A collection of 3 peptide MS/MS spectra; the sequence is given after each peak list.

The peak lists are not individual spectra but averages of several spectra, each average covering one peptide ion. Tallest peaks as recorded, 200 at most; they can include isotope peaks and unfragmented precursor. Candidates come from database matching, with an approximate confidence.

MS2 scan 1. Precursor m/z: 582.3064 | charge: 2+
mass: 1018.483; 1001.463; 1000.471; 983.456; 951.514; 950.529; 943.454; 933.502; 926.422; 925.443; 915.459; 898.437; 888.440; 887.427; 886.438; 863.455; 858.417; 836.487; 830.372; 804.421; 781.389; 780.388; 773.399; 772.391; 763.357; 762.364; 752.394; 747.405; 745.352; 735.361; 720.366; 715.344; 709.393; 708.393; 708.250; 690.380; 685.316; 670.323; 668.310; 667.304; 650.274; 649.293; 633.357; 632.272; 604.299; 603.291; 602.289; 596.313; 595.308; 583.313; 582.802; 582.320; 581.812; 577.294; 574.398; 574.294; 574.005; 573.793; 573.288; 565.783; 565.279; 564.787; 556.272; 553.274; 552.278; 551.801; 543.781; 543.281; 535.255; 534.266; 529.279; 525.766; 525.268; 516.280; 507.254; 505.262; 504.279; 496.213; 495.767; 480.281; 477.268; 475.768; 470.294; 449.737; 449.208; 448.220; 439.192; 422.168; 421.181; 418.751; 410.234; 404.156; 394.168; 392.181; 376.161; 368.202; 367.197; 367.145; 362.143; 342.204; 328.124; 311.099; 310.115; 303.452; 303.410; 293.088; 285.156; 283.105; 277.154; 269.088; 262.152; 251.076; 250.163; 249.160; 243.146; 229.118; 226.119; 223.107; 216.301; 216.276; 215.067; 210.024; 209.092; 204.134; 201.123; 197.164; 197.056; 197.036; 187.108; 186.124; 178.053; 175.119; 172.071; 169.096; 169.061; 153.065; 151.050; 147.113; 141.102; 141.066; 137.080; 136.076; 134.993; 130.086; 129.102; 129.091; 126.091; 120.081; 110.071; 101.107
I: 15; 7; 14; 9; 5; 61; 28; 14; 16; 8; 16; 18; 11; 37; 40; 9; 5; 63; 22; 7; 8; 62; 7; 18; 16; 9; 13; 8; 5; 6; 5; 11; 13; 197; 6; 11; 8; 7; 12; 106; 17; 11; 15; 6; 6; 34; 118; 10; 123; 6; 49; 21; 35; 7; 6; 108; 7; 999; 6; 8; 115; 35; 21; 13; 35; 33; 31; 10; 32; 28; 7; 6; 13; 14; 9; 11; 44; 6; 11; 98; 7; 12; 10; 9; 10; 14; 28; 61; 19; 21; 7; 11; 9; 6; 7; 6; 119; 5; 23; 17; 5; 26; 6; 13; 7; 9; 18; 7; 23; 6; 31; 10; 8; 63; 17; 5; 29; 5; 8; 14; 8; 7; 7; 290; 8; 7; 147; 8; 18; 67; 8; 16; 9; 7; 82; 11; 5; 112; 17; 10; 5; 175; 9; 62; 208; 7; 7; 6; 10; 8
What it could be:
- [Acetyl]-NGNKLDLYGK, firm
Molecular formula: C51H82N14O17
Explained intensity: 69%
Explained peaks:
573.79 parent-NH3²⁺
204.13 y2
129.10 y1-H2O
708.39 y6
136.08 imm Y
197.06 b2-NH3
595.31 y5
367.20 y3
147.11 y1
574.29 parent-NH3²⁺ iso1
667.30 b6-NH3
480.28 y4
186.12 y2-H2O
249.16 internal LY-CO
836.49 y7
780.39 b7-NH3
130.09 y1-NH3
950.53 y8
504.28 y9²⁺
552.28 b5-NH3
943.45 b8-NH3
439.19 b4-NH3
311.10 b3-NH3
277.15 internal LY
418.75 y7²⁺
187.11 y2-NH3
285.16 b5²⁺
243.15 internal NK
342.20 internal LDL
933.50 y8-NH3
1000.47 b9-NH3
709.39 y6 iso1
553.27 b5-NH3 iso1
475.77 y8²⁺
668.31 b6-NH3 iso1
690.38 y6-H2O
505.26 internal LDLY
495.77 y9-NH3²⁺
596.31 y5 iso1
470.29 internal KLDL
449.21 internal DLYG
172.07 internal GN
781.39 b7-NH3 iso1
250.16 internal LY-CO iso1
101.11 imm K
201.12 internal LD-CO
1001.46 b9-NH3 iso1
410.23 y7-NH3²⁺
577.29 y5-H2O
392.18 internal DLY
310.12 b3-H2O
368.20 y3 iso1
137.08 imm Y iso1
328.12 b3
229.12 internal LD

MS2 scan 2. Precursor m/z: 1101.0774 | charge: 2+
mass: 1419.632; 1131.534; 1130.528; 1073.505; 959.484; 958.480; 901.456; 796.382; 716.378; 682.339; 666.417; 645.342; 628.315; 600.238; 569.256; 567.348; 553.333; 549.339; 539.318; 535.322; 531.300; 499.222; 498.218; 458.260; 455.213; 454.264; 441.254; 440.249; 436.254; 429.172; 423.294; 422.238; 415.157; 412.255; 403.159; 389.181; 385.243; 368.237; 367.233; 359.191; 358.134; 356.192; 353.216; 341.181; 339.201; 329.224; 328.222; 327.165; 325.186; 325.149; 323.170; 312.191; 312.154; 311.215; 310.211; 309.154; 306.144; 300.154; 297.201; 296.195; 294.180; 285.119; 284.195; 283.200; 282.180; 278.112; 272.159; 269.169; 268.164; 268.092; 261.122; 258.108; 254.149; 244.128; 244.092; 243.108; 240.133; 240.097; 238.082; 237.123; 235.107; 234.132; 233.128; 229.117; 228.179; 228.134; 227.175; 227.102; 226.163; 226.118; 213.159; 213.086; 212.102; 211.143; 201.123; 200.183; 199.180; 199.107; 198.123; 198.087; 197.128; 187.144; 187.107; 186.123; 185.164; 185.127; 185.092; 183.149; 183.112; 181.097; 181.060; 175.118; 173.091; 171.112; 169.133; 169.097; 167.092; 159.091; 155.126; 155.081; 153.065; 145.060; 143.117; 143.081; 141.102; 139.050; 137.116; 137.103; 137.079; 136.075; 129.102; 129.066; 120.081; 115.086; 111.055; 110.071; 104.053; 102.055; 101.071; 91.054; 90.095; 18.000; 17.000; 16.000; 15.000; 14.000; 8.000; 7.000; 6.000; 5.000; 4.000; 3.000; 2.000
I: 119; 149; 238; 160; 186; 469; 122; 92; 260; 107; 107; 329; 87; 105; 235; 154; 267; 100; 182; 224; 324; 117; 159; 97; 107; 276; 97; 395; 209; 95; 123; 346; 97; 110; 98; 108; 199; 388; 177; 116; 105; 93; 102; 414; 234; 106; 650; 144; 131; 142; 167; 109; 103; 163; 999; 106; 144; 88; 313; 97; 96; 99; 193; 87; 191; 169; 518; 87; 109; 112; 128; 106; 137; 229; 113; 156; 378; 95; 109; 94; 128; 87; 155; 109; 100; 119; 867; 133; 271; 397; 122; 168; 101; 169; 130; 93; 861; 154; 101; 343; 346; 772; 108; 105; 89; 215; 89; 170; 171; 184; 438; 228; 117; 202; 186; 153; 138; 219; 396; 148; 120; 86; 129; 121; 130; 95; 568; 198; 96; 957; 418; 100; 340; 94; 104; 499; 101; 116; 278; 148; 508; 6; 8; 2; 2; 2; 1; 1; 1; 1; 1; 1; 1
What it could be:
- IITIGSVVGTMGNGGQANYAAAK[Label:13C(6)15N(2)], firm
Molecular formula: C88[13C]6H157N25[15N]2O31S
Explained intensity: 39%
Protein match: 3-oxoacyl-[acyl-carrier-protein] reductase FabG (fabG, P0AEK2)
Protein's organism: Escherichia coli
Explained peaks:
310.21 b3-H2O
136.08 imm Y
227.18 b2
199.18 a2
328.22 b3
137.12 y1-H2O
272.16 internal TIG
958.48 y10
226.12 internal GSV-H2O
155.13 y1
368.24 y4
645.34 y6
531.30 y5
297.20 y3
101.07 imm Q
226.16 y2
716.38 y7
244.13 internal GSV
385.24 internal ITIG
959.48 y10 iso1
311.22 b3-H2O iso1
243.11 internal GGQ
567.35 b6-H2O
306.14 internal YAA
254.15 internal TIG-H2O
423.29 b4-H2O
901.46 y9
359.19 internal TIGS
389.18 internal VGTM
666.42 b7-H2O
329.22 b3 iso1
104.05 imm M
228.18 b2 iso1
137.08 imm Y iso1
200.18 a2 iso1
628.32 y6-NH3

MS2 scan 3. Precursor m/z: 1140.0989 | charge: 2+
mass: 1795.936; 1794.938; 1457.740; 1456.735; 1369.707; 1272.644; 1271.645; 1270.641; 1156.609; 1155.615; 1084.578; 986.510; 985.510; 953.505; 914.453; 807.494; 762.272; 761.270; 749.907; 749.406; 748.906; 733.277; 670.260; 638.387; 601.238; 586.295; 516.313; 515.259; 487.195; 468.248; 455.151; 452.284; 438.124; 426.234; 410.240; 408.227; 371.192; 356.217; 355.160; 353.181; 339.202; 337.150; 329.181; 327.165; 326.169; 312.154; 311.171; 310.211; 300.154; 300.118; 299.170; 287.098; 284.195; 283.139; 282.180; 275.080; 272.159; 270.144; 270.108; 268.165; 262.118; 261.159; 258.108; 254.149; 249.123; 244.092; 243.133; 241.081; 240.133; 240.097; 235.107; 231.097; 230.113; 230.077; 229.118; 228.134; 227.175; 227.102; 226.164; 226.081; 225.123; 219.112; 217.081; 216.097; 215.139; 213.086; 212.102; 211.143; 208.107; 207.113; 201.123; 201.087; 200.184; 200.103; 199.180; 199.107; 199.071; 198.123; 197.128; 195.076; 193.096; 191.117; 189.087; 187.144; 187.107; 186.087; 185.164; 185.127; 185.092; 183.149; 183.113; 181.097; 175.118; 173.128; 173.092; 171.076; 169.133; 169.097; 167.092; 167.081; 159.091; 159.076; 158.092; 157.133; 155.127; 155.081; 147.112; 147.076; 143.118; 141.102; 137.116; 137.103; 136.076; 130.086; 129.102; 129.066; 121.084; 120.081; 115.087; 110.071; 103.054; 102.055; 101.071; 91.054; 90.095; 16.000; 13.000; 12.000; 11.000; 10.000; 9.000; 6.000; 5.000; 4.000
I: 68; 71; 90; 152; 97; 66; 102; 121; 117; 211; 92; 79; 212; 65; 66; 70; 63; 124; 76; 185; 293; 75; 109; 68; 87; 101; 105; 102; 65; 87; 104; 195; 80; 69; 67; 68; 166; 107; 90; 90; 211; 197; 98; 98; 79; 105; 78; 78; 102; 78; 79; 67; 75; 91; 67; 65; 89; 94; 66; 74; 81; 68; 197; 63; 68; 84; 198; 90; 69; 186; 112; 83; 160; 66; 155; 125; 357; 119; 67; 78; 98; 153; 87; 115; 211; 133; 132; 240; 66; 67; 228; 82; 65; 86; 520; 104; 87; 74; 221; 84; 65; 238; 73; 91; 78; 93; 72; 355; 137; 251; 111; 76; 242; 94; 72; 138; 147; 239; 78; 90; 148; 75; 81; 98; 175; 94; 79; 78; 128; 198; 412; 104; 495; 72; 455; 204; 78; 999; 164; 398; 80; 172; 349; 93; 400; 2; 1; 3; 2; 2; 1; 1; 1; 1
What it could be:
- IIEQPQLSVDAVADTLAGWSR[Label:13C(6)15N(4)], good
Molecular formula: C94[13C]6H161N23[15N]4O33
Explained intensity: 12%
Explained peaks:
199.18 a2
227.18 b2
185.13 y1
101.07 imm Q
102.06 imm E
159.09 imm W
356.22 b3
515.26 y4
586.30 y5
272.16 y2
200.18 a2 iso1
254.15 y2-H2O

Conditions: Sample species: Escherichia coli. MS2 fragmentation method: HCD.